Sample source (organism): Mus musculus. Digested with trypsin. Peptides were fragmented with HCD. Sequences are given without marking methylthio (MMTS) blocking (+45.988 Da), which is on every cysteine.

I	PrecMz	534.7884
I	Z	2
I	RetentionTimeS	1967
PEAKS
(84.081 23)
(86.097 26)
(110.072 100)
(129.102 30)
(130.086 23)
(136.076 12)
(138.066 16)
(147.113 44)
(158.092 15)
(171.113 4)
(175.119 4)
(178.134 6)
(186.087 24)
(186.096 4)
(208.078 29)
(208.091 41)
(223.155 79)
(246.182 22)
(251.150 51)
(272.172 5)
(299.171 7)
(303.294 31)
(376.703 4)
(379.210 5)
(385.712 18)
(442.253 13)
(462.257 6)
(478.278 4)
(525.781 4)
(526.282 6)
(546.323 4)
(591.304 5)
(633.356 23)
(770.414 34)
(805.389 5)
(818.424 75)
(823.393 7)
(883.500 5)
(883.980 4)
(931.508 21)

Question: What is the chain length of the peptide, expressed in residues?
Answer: Residue count: 10.

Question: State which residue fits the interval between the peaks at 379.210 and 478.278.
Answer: A difference of 99.068 is observed; it matches valine (V), residue mass 99.068.

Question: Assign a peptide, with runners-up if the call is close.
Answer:
  HIGAVESEVK, almost certain

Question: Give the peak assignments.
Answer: {"immonium K-NH3": 84.081, "immonium L/I": 86.097, "immonium H": 110.072, "y(1)-H2O": 129.102, "y(1)-NH3": 130.086, "y(1)": 147.113, "internal IG": 171.113, "a(2)": 223.155, "y(2)": 246.182, "b(2)": 251.150, "b(4)": 379.210, "y(4)": 462.257, "b(5)": 478.278, "precursor-H2O 2+": 525.781, "y(5)": 591.304, "b(8)-H2O": 805.389, "y(8)": 818.424, "b(8)": 823.393, "y(9)": 931.508}

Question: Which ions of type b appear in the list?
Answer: b2, b4, b5 and b8.

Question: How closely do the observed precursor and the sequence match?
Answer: Against the calculated m/z of 534.7878, the error is +1.1 ppm.